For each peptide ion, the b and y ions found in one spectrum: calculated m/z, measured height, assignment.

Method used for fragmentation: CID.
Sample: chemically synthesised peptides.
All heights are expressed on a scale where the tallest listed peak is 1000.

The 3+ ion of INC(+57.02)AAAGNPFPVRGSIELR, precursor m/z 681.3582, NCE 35
[209.126, 2] y3^2+
[228.134, 43] b2
[265.668, 4] y4^2+
[288.203, 76] y2
[309.184, 7] y5^2+
[388.165, 141] b3
[415.746, 19] y7^2+
[417.246, 57] y3
[459.202, 76] b4
[465.280, 12] y8^2+
[513.806, 120] y9^2+
[530.239, 99] b5
[530.330, 99] y4
[587.341, 33] y10^2+
[601.276, 121] b6
[617.362, 26] y5
[635.867, 385] y11^2+
[658.298, 48] b7
[674.383, 23] y6
[692.888, 163] y12^2+
[713.356, 29] b14^2+
[721.399, 927] y13^2+
[756.872, 1000] b15^2+
[756.918, 1000] y14^2+
[772.341, 45] b8
[792.436, 973] y15^2+
[813.414, 28] b16^2+
[827.955, 859] y16^2+
[869.393, 54] b9
[877.936, 56] b17^2+
[907.970, 991] y17^2+
[929.553, 26] y8
[934.478, 17] b18^2+
[964.992, 107] y18^2+
[1016.462, 11] b10
[1113.515, 1] b11
[1270.727, 3] y11

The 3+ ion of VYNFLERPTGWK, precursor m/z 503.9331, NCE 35
[147.113, 1] y1
[167.100, 1] y2^2+
[195.610, 1] y3^2+
[246.134, 2] y4^2+
[263.139, 208] b2
[294.661, 9] y5^2+
[333.192, 2] y2
[372.711, 42] y6^2+
[377.182, 55] b3
[390.214, 8] y3
[437.233, 124] y7^2+
[461.743, 43] b7^2+
[493.775, 117] y8^2+
[510.269, 1] b8^2+
[524.250, 26] b4
[560.793, 4] b9^2+
[567.309, 201] y9^2+
[588.314, 53] y5
[589.304, 18] b10^2+
[637.334, 20] b5
[682.343, 11] b11^2+
[705.862, 1000] y11^2+
[744.415, 8] y6
[766.377, 5] b6
[873.458, 3] y7
[922.478, 4] b7
[986.542, 3] y8
[1120.579, 1] b9
[1133.610, 1] y9
[1177.600, 1] b10
[1247.653, 1] y10

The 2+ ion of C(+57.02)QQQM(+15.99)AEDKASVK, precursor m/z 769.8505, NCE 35
[246.181, 83] y2
[289.096, 138] b2
[333.213, 238] y3
[404.250, 225] y4
[417.155, 203] b3
[424.230, 12] y8^2+
[532.345, 1000] y5
[545.214, 138] b4
[625.806, 77] y11^2+
[647.264, 327] b11^2+
[647.372, 327] y6
[689.835, 86] y12^2+
[692.249, 177] b5
[776.415, 36] y7
[847.452, 311] y8
[892.329, 138] b7
[994.487, 287] y9
[1007.356, 426] b8
[1122.546, 143] y10
[1135.451, 67] b9
[1206.488, 97] b10
[1250.604, 189] y11
[1293.520, 69] b11
[1392.588, 134] b12

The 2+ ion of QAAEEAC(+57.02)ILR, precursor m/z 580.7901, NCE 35
[175.119, 128] y1
[200.103, 96] b2
[271.140, 67] b3
[288.203, 452] y2
[316.681, 19] y5^2+
[381.202, 13] y6^2+
[400.183, 51] b4
[401.287, 396] y3
[445.724, 59] y7^2+
[481.242, 173] y8^2+
[529.225, 78] b5
[561.318, 791] y4
[600.262, 88] b6
[632.355, 1000] y5
[760.293, 26] b7
[761.397, 915] y6
[873.377, 66] b8
[890.440, 249] y7
[961.477, 356] y8
[986.461, 79] b9
[1032.514, 25] y9